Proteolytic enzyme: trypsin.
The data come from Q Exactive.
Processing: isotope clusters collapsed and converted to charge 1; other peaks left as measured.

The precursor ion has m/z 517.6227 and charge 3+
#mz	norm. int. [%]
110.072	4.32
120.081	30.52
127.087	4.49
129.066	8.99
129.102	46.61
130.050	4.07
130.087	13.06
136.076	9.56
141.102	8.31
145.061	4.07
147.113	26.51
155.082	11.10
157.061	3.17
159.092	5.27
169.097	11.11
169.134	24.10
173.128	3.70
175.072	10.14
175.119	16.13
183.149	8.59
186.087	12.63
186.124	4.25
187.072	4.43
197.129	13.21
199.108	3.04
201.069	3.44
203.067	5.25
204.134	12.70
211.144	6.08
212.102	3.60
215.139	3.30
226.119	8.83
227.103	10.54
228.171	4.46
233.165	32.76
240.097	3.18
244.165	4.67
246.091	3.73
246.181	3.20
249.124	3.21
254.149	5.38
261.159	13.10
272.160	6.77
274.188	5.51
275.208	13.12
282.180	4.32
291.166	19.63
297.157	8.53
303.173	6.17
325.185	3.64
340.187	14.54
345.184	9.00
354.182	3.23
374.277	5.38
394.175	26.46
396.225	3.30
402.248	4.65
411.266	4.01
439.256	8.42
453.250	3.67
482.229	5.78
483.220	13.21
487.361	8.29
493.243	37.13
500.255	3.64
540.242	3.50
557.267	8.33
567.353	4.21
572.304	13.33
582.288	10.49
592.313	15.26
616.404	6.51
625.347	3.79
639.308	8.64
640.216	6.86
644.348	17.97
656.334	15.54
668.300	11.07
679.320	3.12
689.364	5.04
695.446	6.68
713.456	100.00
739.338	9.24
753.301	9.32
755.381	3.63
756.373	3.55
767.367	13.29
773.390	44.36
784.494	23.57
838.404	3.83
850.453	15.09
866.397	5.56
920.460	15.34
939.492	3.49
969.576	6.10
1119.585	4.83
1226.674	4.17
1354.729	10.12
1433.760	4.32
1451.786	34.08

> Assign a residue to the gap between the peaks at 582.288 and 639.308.
Gap: 57.020 | Match: glycine (G) | Residue mass: 57.021

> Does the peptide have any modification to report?
Nope.

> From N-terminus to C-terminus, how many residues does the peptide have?
It has 16 residues.

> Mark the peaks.
129.10 y1-H2O, 130.09 y1-NH3, 147.11 y1, 169.13 a2, 197.13 b2, 226.12 int PGA, 254.15 b3, 275.21 y2, 297.16 int QAP, 325.19 b4, 340.19 int PEL, 374.28 y3, 396.23 b5, 439.26 int PELV, 453.25 b6, 483.22 int PGAAGE, 487.36 y4, 567.35 int PELVK, 582.29 b7, 616.40 y5, 639.31 b8, 695.45 y6-H2O, 713.46 y6, 767.37 b9, 784.49 y7, 838.40 b10, 969.58 y9, 1226.67 y12, 1354.73 y14, 1451.79 y15

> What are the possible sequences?
VPGAAGEGQAPELVKK
Match probability: 0.99
Also possible: none found